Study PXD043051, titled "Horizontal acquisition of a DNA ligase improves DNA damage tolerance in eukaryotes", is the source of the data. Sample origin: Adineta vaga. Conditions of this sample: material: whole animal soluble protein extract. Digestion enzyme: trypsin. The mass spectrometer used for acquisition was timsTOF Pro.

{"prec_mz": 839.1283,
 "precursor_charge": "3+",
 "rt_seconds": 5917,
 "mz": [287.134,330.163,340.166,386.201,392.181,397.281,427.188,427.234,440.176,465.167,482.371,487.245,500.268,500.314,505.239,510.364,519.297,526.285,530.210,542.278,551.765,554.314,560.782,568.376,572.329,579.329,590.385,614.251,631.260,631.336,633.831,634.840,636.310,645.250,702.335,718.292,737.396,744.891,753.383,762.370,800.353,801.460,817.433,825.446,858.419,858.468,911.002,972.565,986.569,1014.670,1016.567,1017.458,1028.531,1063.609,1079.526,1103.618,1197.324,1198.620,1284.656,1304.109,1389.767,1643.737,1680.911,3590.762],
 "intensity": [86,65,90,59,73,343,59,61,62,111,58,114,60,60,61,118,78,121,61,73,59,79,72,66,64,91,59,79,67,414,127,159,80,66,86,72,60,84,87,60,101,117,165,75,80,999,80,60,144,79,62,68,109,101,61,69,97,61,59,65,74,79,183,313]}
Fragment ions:
- y6, 631.34
- y9, 858.47
- y14, 1389.77
- b4, 397.28
- b5, 510.36
- b13, 1284.66
- a5, 482.37
Best hit: LIAVIGDEDTVTGFLLGGIGEINAK
Reliability: 90%
PTMs: none
Elemental formula: C113H187N27O37
Monoisotopic mass: 2514.3581 Da
Neutral mass: 2514.363 Da